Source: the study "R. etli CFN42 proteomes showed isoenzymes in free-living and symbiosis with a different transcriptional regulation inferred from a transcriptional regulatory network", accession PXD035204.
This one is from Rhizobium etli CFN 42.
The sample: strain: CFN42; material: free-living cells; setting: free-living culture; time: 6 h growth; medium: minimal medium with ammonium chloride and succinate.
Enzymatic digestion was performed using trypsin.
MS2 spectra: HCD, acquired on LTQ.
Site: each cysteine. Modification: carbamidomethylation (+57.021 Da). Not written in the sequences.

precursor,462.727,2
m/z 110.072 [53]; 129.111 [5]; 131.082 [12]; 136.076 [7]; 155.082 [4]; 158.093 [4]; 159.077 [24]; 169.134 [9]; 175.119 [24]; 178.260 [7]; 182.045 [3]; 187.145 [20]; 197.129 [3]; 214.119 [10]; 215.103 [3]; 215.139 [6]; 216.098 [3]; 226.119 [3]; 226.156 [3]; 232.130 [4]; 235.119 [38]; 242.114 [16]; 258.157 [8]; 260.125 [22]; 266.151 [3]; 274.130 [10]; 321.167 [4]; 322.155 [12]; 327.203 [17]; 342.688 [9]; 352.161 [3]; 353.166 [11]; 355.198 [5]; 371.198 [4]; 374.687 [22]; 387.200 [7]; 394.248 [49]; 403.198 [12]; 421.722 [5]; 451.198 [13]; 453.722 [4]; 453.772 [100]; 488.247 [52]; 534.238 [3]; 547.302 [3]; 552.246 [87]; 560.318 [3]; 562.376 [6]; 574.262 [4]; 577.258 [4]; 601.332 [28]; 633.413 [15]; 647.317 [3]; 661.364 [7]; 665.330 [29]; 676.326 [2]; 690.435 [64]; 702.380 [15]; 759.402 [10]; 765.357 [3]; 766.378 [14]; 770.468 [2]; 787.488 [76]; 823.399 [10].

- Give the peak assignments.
  y1+ +R = 175.119, y2+ +M[Oxidation] = 322.155, y3+ +E = 451.198, y4+ +T = 552.246, y5+ +I = 665.330, y6+ +T = 766.378, y7+ +G = 823.399, b2+ +TG = 159.077, b3+ +T = 260.125, y1-NH3+ = 158.093, y2-CH4SO+ = 258.157, y3-CH4SO+ = 387.200, y4-CH4SO+ = 488.247, y4-H2O+ = 534.238, y5-CH4SO+ = 601.332, y5-H2O+ = 647.317, y6-CH4SO+ = 702.380, y6-H2O++ = 374.687, y7-CH4SO+ = 759.402, y7-H2O++ = 403.198, b3-H2O+ = 242.114, b4-H2O+ = 355.198, a2+ = 131.082, a3+ = 232.130, prec-H2O++ = 453.722

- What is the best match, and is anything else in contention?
  TGTITEM[Oxidation]R (confident, 99%)

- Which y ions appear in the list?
  y1, y2, y3, y4, y5, y6 and y7.